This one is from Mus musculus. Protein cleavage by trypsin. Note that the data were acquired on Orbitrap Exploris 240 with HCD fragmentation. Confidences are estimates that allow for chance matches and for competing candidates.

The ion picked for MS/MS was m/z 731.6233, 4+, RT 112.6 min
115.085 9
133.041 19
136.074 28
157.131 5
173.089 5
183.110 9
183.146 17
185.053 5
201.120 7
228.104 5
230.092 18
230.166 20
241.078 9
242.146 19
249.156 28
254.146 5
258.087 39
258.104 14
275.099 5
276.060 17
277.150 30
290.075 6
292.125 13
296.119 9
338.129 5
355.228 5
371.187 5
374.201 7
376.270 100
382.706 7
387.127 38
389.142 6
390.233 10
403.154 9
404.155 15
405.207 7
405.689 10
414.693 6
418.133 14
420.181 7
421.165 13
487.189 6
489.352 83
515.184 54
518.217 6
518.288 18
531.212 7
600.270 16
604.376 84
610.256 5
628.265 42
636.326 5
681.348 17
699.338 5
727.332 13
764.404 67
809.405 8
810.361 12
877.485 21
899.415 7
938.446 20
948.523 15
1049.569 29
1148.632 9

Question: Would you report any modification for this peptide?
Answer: Yes. The peptide carries the following: carbamidomethylation on C11, carbamidomethylation on C19 and a TMT 6/10/11-plex tag on K22.

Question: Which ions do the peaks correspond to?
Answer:
m/z 133.041: C(cam) immonium
m/z 136.074: Y immonium
m/z 173.089: TA internal
m/z 183.110: VT-18 internal
m/z 201.120: VT internal
m/z 230.092: PC[Carbamidomethyl]-28 internal
m/z 230.166: whole tag
m/z 242.146: LQ internal
m/z 249.156: a2
m/z 258.087: PC[Carbamidomethyl] internal
m/z 258.104: QE internal
m/z 276.060: C[Carbamidomethyl]D internal
m/z 277.150: b2
m/z 290.075: C[Carbamidomethyl]E internal
m/z 292.125: QY internal
m/z 355.228: LLQ internal
m/z 371.187: EQL internal
m/z 376.270: y1
m/z 382.706: y4^2
m/z 387.127: PC[Carbamidomethyl]E internal
m/z 389.142: LC[Carbamidomethyl]D internal
m/z 390.233: b3
m/z 403.154: YQE-18 internal
m/z 405.207: LQY internal
m/z 418.133: C[Carbamidomethyl]EQ internal
m/z 420.181: QYQ internal
m/z 421.165: YQE internal
m/z 489.352: y2
m/z 515.184: PC[Carbamidomethyl]EQ internal
m/z 518.217: YQEP internal
m/z 518.288: b4
m/z 531.212: C[Carbamidomethyl]EQL internal
m/z 604.376: y3
m/z 628.265: PC[Carbamidomethyl]EQL internal
m/z 681.348: b5
m/z 727.332: PC[Carbamidomethyl]EQLV internal
m/z 764.404: y4
m/z 809.405: b6
m/z 877.485: y5
m/z 938.446: b7
m/z 948.523: y6
m/z 1049.569: y7
m/z 1148.632: y8

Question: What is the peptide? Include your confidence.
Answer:
* YLLQYQEPIPC[Carbamidomethyl]EQLVTALC[Carbamidomethyl]DIK[TMT6plex] | almost certain, 99%

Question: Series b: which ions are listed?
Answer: b2, b3, b4, b5, b6 and b7.